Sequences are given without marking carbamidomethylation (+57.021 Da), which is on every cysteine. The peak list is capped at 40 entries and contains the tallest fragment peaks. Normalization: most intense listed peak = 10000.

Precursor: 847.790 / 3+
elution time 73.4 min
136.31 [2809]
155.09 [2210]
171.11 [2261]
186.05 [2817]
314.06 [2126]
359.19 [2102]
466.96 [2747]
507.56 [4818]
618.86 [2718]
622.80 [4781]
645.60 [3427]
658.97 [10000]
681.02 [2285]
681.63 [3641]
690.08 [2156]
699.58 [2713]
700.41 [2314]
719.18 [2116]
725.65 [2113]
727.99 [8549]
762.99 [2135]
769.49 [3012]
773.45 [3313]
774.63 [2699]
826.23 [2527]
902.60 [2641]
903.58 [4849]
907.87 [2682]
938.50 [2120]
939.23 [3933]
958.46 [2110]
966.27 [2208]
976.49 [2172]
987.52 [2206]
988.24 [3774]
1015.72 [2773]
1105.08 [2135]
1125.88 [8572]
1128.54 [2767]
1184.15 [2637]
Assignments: y3 +SPR 359.19, y7 773.45, y8 +E 902.60, y9 +I 1015.72, y11^2 +PM 622.80, y13^2 +PG 699.58, y14^2 +G 727.99, b24^2 1184.15, y10-H2O 1128.54, y14-H2O^2 719.18
Peptide call: LHAIATPAALQGPGPMIETEIASPR [very likely, 90%]
Formula: C112H185N31O34S | Monoisotopic mass: 2540.3421 Da | Intensity explained: 26% | Backbone bonds with an ion: 8 of 24 | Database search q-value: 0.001 | Species: Methylorubrum extorquens | Residues the ladder does not order: L1-Q11, P13-G14, P15-M16, T19-A22, S23-P24

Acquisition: Organism of origin: Methylorubrum extorquens PA1. Sample details: strain: PA1; material: bacterial cells. The digesting enzyme was trypsin. The instrument in this experiment was Orbitrap Fusion; ions were fragmented by HCD. Fragment m/z values are accurate only to about 0.5.